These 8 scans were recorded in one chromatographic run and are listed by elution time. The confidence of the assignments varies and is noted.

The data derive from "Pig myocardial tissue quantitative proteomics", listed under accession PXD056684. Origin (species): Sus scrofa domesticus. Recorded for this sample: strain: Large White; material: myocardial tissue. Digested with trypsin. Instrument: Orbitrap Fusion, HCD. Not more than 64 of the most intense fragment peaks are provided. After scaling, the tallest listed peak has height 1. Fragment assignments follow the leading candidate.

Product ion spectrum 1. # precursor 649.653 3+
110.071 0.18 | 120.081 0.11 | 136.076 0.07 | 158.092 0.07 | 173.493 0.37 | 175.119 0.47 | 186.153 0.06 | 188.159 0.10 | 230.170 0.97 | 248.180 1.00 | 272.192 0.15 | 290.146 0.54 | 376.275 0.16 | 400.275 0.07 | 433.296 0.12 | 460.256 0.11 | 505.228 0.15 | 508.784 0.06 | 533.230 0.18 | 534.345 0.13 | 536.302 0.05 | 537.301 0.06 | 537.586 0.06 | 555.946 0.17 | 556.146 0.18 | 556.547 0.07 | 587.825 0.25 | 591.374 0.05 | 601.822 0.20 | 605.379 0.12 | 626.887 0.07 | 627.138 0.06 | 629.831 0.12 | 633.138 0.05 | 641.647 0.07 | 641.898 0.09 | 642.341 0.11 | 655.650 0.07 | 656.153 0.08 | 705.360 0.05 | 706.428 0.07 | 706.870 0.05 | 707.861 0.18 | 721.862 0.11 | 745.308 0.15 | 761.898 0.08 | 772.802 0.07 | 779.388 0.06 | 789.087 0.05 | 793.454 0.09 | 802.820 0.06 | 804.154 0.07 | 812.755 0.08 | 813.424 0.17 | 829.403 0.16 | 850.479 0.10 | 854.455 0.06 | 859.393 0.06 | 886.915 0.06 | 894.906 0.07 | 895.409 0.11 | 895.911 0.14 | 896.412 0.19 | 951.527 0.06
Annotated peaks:
mz,ion
175.119,y1
290.146,y2
533.230,y4
745.308,y6
721.862,y10++
505.228,b2
460.256,b4++
508.784,b5++
601.822,b6++
707.861,b8++
829.403,b10++
886.915,b11++
158.092,y1-NH3
230.170,cleaved tag
Interpretation: (tmt)-C(cam)DK(tmt)GPWPDQDDR
Probability correct: 99%

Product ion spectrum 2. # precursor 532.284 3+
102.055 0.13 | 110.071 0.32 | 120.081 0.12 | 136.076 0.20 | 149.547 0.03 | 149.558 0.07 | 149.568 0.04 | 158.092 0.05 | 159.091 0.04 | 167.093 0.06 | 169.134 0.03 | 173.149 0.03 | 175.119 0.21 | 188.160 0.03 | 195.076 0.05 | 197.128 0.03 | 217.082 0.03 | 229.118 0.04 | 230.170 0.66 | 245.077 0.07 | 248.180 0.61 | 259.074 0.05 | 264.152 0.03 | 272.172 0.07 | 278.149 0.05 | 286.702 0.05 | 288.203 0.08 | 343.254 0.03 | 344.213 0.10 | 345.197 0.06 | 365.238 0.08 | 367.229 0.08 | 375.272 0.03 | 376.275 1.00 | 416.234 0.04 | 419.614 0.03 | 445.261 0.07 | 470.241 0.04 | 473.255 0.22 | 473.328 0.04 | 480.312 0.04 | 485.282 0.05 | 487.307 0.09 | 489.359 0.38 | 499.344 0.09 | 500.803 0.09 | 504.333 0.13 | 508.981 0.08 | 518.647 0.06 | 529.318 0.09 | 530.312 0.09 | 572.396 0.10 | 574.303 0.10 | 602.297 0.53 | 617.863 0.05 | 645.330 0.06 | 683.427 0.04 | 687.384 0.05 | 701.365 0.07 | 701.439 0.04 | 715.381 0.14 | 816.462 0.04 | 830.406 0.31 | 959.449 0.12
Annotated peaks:
mz,ion
376.275,y1
489.359,y2
344.213,b1
473.255,b2
602.297,b3
715.381,b4
830.406,b5
959.449,b6
572.396,y3-CH4SO
701.439,y4-CH4SO
816.462,y5-CH4SO
445.261,a2
574.303,a3
687.384,a4
102.055,Imm-E
230.170,cleaved tag
Interpretation: (tmt)-NEEIDEM(ox)IK(tmt)
Probability correct: 99%

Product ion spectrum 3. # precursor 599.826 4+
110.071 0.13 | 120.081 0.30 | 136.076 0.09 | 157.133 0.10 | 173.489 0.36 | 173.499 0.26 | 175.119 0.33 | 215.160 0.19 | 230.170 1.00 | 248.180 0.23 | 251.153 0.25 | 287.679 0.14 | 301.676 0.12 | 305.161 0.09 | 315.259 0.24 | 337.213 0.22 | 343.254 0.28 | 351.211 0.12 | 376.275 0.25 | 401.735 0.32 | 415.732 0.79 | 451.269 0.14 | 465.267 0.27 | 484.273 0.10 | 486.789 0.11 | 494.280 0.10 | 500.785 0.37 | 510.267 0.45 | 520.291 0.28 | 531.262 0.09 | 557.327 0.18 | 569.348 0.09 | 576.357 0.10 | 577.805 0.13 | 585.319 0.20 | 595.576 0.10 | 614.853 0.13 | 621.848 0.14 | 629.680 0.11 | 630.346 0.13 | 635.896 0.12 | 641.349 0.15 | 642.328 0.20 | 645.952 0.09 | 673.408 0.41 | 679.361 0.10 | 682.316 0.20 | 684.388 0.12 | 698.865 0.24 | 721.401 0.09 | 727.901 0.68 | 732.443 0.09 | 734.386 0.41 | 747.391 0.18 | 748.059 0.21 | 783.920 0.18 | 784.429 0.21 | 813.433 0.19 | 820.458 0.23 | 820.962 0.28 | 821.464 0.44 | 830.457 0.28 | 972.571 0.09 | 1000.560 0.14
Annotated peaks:
mz,ion
175.119,y1
510.267,y4
682.316,y6
520.291,y7++
577.805,y8++
642.328,y9++
698.865,y10++
734.386,y11++
783.920,y12++
251.153,b2++
301.676,b3++
351.211,b4++
830.457,b5
415.732,b5++
465.267,b6++
1000.560,b7
500.785,b7++
557.327,b8++
621.848,b9++
679.361,b10++
629.680,b13+++
305.161,y2-NH3
484.273,b2-NH3
585.319,b3-NH3
684.388,b4-NH3
813.433,b5-NH3
972.571,a7
120.081,Imm-F
230.170,cleaved tag
Interpretation: (tmt)-RDTVEVALEDK(tmt)GDSTFR
Probability correct: 99%

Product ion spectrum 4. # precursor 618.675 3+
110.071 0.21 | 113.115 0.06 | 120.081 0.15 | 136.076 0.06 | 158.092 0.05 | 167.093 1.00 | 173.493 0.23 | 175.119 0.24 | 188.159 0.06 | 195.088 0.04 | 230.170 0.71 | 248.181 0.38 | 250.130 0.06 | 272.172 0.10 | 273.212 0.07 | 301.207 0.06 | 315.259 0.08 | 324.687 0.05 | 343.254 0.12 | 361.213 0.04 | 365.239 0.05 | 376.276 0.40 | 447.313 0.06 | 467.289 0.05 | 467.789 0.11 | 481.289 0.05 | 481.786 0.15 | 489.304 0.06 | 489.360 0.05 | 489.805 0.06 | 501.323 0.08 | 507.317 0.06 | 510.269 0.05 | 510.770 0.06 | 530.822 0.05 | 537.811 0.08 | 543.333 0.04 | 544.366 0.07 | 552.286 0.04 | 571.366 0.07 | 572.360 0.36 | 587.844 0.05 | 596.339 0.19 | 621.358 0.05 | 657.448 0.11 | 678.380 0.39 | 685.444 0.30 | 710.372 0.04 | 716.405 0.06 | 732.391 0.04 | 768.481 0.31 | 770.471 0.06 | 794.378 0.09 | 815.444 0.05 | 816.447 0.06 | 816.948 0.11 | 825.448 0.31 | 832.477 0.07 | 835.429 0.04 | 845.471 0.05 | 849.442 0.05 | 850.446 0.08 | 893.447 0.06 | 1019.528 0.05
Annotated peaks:
mz,ion
175.119,y1
794.378,y7
893.447,y8
324.687,b3++
481.289,b6++
530.822,b7++
587.844,b8++
158.092,y1-NH3
732.391,b4-NH3
845.471,b5-NH3
120.081,Imm-F
230.170,cleaved tag
Interpretation: (tmt)-FRDTIVVNAGETFR
Probability correct: 90%

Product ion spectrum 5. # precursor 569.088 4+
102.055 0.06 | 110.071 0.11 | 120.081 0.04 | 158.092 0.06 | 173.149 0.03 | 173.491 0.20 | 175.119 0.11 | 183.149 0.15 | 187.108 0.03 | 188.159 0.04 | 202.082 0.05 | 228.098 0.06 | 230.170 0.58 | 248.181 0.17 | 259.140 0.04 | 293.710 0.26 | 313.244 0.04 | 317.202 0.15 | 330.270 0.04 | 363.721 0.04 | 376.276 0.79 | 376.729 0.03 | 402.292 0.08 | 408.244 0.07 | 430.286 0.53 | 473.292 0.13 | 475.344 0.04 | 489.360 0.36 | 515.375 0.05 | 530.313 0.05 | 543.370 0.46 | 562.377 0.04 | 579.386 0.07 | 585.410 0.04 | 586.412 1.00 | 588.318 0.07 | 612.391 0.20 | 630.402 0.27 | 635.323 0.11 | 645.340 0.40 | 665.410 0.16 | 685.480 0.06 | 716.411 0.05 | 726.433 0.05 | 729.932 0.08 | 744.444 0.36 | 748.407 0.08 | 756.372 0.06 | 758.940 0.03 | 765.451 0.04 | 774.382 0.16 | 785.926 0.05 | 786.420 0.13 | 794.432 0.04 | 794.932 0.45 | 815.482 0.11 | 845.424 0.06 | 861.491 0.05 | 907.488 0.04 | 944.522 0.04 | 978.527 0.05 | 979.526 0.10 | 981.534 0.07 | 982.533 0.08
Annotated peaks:
mz,ion
376.276,y1
489.360,y2
586.412,y3
293.710,y3++
685.480,y4
579.386,y6++
665.410,y8++
729.932,y9++
765.451,y10++
317.202,b1
430.286,b2
543.370,b3
630.402,b4
744.444,b5
815.482,b6
944.522,b7
794.932,b11++
612.391,b4-H2O
726.433,b5-H2O
785.926,b11-H2O++
786.420,b11-NH3++
402.292,a2
515.375,a3
202.082,internal SN
473.292,internal DK(tmt)
530.313,internal GDK(tmt)
588.318,internal DK(tmt)D
645.340,internal GDK(tmt)D
102.055,Imm-E
230.170,cleaved tag
Interpretation: (tmt)-SLLSNAEGDK(tmt)DVPIK(tmt)
Probability correct: 99%

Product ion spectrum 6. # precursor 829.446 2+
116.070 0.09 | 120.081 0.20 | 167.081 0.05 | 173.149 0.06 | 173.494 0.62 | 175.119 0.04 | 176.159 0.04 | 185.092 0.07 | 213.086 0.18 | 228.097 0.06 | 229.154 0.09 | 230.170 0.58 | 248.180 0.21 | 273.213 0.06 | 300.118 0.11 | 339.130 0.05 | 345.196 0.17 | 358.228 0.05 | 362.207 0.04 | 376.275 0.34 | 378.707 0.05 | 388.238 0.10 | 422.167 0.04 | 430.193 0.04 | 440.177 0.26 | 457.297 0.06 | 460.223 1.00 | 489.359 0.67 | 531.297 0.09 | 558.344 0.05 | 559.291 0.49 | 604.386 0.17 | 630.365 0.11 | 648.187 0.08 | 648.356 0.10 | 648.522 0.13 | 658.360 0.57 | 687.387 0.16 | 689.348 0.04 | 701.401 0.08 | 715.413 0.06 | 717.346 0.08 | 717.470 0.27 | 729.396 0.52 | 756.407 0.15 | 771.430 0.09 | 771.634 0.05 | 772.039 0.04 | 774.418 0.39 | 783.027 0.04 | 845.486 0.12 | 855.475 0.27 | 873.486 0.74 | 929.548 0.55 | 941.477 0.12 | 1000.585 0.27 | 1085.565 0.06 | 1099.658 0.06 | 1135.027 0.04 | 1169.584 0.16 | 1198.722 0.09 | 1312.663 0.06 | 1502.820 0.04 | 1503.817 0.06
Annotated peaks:
mz,ion
116.070,y1
229.154,y2
358.228,b1
457.297,b2
558.344,b3
687.387,b4
774.418,b5
873.486,b6
1085.565,b8
756.407,b5-H2O
855.475,b6-H2O
1312.663,b11-H2O
845.486,a6
230.170,cleaved tag
Interpretation: (tmt)-QVTESVPDSGTVLP
Probability correct: 99%
Probable second peptide in the scan: (tmt)-DDVVAPDLDLK(tmt)/2 at m/z 829.47, with y1 376.275, b2 460.223, y2 489.359, b3 559.291, y3 604.386, b4 658.360, y4 717.470, b5 729.396, y6 929.548, b7 941.477, y7 1000.585, y8 1099.658, b9 1169.584, y9 1198.722

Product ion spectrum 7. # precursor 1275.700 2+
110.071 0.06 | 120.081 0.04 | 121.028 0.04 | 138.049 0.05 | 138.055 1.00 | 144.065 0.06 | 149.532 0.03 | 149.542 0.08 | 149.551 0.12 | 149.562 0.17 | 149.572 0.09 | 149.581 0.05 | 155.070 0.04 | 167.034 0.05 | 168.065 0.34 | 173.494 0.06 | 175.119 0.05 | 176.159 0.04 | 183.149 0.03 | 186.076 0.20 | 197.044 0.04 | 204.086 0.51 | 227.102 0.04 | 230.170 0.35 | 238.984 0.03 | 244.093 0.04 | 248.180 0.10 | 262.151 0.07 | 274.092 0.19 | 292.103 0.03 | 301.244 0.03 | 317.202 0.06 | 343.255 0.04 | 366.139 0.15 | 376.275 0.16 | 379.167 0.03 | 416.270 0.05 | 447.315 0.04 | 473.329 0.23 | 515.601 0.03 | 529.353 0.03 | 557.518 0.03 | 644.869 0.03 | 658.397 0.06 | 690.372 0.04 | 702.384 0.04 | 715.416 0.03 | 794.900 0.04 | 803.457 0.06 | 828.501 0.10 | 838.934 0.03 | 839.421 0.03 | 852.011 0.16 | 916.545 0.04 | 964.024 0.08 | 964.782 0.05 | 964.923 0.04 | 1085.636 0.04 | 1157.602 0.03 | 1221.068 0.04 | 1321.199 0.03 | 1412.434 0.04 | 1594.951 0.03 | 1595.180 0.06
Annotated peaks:
mz,ion
376.275,y1
473.329,y2
317.202,b1
416.270,b2
529.353,b3
658.397,b4
715.416,b5
828.501,b6
120.081,Imm-F
230.170,cleaved tag
Interpretation: (tmt)-SVIEGLFQQGLM(ox)GIETEPK(tmt)
Probability correct: 90%

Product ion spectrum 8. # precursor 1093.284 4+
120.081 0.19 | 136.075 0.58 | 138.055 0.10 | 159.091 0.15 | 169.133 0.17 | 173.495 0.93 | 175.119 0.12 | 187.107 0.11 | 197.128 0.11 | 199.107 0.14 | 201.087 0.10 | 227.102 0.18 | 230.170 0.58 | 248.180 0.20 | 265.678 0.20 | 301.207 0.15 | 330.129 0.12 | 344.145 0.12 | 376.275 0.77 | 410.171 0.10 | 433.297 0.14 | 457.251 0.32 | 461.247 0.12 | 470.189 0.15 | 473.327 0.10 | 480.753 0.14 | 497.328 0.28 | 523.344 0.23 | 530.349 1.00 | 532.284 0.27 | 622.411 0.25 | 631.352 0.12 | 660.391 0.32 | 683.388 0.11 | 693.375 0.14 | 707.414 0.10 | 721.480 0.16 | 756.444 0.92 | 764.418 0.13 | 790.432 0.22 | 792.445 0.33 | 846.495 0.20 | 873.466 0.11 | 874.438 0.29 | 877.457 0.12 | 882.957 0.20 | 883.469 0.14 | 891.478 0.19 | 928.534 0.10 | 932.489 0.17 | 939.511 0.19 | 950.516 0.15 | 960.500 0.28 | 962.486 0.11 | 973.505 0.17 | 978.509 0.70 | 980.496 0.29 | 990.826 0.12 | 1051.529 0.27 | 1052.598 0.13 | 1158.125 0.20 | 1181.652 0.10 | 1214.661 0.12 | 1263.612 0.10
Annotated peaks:
mz,ion
376.275,y1
433.297,y2
530.349,y3
265.678,y3++
756.444,y5
928.534,y7
790.432,b5
877.457,b6
978.509,b7
960.500,b7-H2O
950.516,a7
330.129,internal DVD
470.189,internal PDGAE
120.081,Imm-F
136.075,Imm-Y
230.170,cleaved tag
Interpretation: (tmt)-VTC(cam)TVSTPDGAELDVDVVENHDGTFDIYYTAPEPGK(tmt)
Probability correct: 60%
Competing matches: none of these (40%)